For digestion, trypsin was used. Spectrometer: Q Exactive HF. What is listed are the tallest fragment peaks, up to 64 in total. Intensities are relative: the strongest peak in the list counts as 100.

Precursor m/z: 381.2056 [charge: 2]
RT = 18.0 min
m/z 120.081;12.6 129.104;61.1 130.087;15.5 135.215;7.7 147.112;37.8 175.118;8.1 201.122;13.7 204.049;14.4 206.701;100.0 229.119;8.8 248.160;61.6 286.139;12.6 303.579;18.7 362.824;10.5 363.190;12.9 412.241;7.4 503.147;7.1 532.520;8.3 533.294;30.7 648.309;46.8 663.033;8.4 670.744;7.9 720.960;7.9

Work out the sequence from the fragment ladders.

In neutral form, the 2+ precursor at m/z 381.2056 has a mass of 760.397 Da.

y ions in order from the C-terminus, measured from water plus a proton (19.018):
y1 147.112: +128.094 = K
y2 248.160: +101.048 = T
y3 363.190: +115.030 = D
y5 533.294: +170.104 = perhaps A + V, or G + L/I (order unknown)
y6 648.309: +115.015 = D
Remainder from the last y ion to MH+: 113.09 = L/I

b ladder as read from the N-terminus, with a proton (1.007) as the base:
b2 229.119: +228.112 = perhaps D + L/I, or E + V, or M + P (order unknown)
b3 286.139: +57.020 = G

Joining the ladders at b 286.139 and y 363.190: 113.08 = L/I

For the matched peptide, IDGLDTK, the calculated mass is 760.397 Da. The mass differences alone cannot distinguish L from I.

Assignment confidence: very strong
Labelled peaks:
248.160	y2
648.309	y6
147.112	y1
533.294	y5
130.087	y1-NH3
201.122	a2
363.190	y3
286.139	b3
229.119	b2